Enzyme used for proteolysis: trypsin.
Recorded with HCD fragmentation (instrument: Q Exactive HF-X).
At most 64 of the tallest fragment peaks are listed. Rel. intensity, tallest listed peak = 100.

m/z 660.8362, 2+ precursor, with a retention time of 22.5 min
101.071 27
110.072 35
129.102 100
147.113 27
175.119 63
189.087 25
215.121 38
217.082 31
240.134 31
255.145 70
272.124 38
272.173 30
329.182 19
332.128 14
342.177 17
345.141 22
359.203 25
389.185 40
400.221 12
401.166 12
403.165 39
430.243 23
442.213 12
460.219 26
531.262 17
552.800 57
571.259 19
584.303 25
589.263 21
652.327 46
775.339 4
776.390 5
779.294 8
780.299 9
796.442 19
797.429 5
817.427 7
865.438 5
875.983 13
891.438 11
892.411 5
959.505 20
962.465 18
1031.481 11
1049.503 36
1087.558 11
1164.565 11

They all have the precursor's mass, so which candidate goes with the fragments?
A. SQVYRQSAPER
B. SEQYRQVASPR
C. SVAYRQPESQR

Option B: SEQYRQVASPR. b and y ions matched to peaks: 1 for A, 11 for B and 1 for C.

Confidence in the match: 99%
Identified fragments: 101.071: imm. Q; 175.119: y(1); 189.087: a(2); 217.082: b(2); 255.145: y(2)-NH3; 272.173: y(2); 329.182: y(6)++; 342.177: y(3)-NH3; 345.141: b(3); 359.203: y(3); 430.243: y(4); 552.800: y(9)++; 652.327: precursor-NH3++; 775.339: b(6)-NH3; 796.442: y(7)-NH3; 891.438: b(7); 959.505: y(8)-NH3; 962.465: b(8); 1031.481: b(9)-H2O; 1049.503: b(9); 1087.558: y(9)-NH3